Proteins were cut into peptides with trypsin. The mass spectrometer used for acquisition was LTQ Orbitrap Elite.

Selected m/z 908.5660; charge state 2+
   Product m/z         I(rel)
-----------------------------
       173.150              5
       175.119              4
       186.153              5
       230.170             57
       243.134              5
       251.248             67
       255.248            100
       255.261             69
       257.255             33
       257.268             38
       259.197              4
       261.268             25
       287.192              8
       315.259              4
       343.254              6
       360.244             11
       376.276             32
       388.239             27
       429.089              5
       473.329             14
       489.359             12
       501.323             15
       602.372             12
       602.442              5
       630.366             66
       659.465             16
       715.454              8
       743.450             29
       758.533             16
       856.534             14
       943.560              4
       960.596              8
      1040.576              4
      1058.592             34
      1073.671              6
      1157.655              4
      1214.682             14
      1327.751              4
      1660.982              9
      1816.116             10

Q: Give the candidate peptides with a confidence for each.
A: {"(tmt)-GTIEILSDVGLIK(tmt)": 0.99}

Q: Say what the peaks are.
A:
376.28 → y1
489.36 → y2
602.44 → y3
659.47 → y4
758.53 → y5
960.60 → y7
1073.67 → y8
287.19 → b1
388.24 → b2
501.32 → b3
630.37 → b4
743.45 → b5
856.53 → b6
943.56 → b7
1058.59 → b8
1157.66 → b9
1214.68 → b10
1040.58 → b8-H2O
259.20 → a1
360.24 → a2
473.33 → a3
602.37 → a4
715.45 → a5
1816.12 → parent
243.13 → internal IE
230.17 → tag ion

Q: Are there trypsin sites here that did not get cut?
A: None.

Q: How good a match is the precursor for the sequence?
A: Expected m/z 908.5634; deviation +2.8 ppm.